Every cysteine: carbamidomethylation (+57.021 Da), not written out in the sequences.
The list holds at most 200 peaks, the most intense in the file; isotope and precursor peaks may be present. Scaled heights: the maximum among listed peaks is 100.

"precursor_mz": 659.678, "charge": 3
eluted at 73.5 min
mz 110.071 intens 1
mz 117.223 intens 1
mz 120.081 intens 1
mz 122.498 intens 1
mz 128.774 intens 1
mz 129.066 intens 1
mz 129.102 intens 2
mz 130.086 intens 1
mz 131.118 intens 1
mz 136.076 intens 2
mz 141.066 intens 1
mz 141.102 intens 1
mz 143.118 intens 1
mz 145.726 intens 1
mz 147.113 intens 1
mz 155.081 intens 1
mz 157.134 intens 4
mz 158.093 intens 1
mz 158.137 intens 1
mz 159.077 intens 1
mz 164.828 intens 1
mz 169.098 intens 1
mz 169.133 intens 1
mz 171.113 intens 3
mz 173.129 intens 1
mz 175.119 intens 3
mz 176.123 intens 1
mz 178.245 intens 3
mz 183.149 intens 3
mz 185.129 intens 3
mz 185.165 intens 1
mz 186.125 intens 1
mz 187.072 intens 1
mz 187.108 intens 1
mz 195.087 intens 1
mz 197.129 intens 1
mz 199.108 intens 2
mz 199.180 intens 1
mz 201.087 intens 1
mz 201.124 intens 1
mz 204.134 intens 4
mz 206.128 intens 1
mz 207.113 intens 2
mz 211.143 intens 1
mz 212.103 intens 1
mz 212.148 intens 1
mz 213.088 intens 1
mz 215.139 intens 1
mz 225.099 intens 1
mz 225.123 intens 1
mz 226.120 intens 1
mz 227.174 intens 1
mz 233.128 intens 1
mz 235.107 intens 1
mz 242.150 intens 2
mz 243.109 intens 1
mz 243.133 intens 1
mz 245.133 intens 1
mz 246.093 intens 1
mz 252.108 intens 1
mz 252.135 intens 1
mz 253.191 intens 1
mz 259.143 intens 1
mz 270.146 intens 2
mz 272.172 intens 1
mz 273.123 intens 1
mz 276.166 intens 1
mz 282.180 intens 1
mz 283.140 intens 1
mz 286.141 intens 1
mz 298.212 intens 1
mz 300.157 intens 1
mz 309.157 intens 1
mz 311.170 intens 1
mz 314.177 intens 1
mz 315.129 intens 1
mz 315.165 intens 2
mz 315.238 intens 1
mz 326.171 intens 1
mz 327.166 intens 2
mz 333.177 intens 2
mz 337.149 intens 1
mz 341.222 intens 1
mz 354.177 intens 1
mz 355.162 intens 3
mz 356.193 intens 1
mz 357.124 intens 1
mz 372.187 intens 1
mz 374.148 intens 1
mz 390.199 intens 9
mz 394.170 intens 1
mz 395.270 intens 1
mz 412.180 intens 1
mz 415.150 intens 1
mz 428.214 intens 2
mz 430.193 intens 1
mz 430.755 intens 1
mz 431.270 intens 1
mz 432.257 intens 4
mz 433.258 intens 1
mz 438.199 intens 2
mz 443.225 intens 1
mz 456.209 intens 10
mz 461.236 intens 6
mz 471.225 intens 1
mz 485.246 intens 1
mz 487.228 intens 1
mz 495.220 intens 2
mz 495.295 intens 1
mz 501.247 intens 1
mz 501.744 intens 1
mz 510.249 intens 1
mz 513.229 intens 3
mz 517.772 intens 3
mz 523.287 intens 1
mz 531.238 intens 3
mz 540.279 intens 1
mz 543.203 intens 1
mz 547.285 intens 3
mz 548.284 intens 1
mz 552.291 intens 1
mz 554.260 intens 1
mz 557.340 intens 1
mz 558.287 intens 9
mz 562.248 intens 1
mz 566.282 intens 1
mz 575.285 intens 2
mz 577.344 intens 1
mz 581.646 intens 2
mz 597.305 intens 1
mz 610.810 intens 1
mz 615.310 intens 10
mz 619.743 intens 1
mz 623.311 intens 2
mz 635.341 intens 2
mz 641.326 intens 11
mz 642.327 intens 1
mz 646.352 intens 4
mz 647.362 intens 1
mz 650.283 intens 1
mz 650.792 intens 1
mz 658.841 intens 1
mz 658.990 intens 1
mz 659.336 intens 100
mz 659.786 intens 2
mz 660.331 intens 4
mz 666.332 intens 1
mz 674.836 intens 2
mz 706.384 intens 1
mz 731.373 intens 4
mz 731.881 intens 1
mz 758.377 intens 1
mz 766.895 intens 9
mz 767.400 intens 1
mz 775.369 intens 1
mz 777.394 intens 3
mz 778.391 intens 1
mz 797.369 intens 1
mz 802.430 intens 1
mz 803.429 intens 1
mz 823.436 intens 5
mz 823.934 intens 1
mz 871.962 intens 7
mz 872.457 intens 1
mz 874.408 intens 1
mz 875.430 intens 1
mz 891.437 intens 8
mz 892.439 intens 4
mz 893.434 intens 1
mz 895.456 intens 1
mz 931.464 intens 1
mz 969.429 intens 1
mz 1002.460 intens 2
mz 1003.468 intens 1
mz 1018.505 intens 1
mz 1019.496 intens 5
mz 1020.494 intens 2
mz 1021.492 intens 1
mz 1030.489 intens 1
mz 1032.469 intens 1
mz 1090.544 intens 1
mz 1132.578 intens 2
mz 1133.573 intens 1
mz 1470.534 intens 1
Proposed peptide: AYPLAIQADGRDEVFVGR
Match confidence: almost certain, 99%
Mods: none | Molecular formula: C88H137N25O27 | Explained intensity: 14% | Backbone bonds with an ion: 11 of 17 | Stretches of unproven order: A1-Y2, G10-D12, V14-G17
Labelled peaks: 120.08 (imm. F), 136.08 (imm. Y), 158.09 (y1-NH3), 175.12 (y1), 176.12 (y1 13C), 207.11 (a2), 235.11 (b2), 517.77 (y9^2), 566.28 (y10-H2O^2), 575.29 (y10^2), 577.34 (y5), 581.65 (y16^3), 610.81 (y11^2), 674.84 (y12^2), 706.38 (y6), 731.37 (y13^2), 731.88 (y13^2 13C), 758.38 (y14-NH3^2), 766.90 (y14^2), 767.40 (y14^2 13C), 823.44 (y15^2), 823.93 (y15^2 13C), 871.96 (y16^2), 872.46 (y16^2 13C)
Looks chimeric with: ALLQNMVDGVTR, charge 2, m/z 658.85; its peaks: 185.13 (b2), 276.17 (y2), 298.21 (b3), 432.26 (y4), 547.29 (y5), 646.35 (y6), 777.39 (y7), 891.44 (y8), 1019.50 (y9), 1132.58 (y10)

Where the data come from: The sample was sourced from Moorella thermoacetica ATCC 39073. Digestion: trypsin. The fragmentation method was HCD, and the measurements were made on Orbitrap Fusion Lumos.